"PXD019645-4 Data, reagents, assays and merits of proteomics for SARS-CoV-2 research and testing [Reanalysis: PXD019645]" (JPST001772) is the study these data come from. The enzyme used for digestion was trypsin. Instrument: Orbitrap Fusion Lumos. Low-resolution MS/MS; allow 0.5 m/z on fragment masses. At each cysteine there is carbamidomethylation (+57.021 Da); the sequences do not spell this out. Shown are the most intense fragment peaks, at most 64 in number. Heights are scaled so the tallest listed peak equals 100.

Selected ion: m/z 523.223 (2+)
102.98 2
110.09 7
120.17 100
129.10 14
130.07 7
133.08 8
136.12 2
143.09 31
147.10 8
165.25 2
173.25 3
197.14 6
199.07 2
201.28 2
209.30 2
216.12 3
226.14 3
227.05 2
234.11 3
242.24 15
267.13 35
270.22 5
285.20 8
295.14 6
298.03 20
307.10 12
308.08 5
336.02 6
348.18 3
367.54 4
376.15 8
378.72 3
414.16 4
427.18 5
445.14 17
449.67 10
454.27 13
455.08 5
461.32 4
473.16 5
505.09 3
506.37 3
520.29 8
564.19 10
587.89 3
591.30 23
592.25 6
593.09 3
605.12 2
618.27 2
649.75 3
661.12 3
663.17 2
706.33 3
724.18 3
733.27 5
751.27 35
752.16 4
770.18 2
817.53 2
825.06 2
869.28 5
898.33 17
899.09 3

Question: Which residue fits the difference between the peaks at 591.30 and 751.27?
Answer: A difference of 159.97 is observed; it matches cysteine (C) with carbamidomethylation, residue mass 160.03.

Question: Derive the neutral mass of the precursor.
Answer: First m/z − 1.00728, then × 2: 1044.431 Da.

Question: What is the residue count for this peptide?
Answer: Peptide length = 7 residues.

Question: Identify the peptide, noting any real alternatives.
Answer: FFCHFCK
Probability correct: 99%
Other contenders: nothing close

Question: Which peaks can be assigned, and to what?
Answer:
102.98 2 ?
110.09 7 imm. H
120.17 100 ?
129.10 14 y1-H2O
130.07 7 ?
133.08 8 ?
136.12 2 ?
143.09 31 ?
147.10 8 y1
165.25 2 ?
173.25 3 ?
197.14 6 ?
199.07 2 ?
201.28 2 ?
209.30 2 ?
216.12 3 ?
226.14 3 ?
227.05 2 ?
234.11 3 ?
242.24 15 ?
267.13 35 a2
270.22 5 ?
285.20 8 ?
295.14 6 b2
298.03 20 ?
307.10 12 y2
308.08 5 ?
336.02 6 ?
348.18 3 ?
367.54 4 ?
376.15 8 y5²⁺
378.72 3 ?
414.16 4 ?
427.18 5 a3
445.14 17 ?
449.67 10 y6²⁺
454.27 13 y3
455.08 5 ?
461.32 4 ?
473.16 5 ?
505.09 3 ?
506.37 3 ?
520.29 8 ?
564.19 10 a4
587.89 3 ?
591.30 23 y4
592.25 6 b4
593.09 3 b4 13C
605.12 2 ?
618.27 2 ?
649.75 3 ?
661.12 3 ?
663.17 2 ?
706.33 3 ?
724.18 3 ?
733.27 5 y5-H2O
751.27 35 y5
752.16 4 y5 13C
770.18 2 ?
817.53 2 ?
825.06 2 ?
869.28 5 ?
898.33 17 y6
899.09 3 ?

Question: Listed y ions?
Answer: y1, y2, y3, y4, y5 and y6.

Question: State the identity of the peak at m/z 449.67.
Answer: The ion observed at m/z 449.67 is y6²⁺. It represents the last 6 residues (FCHFCK), charge 2+.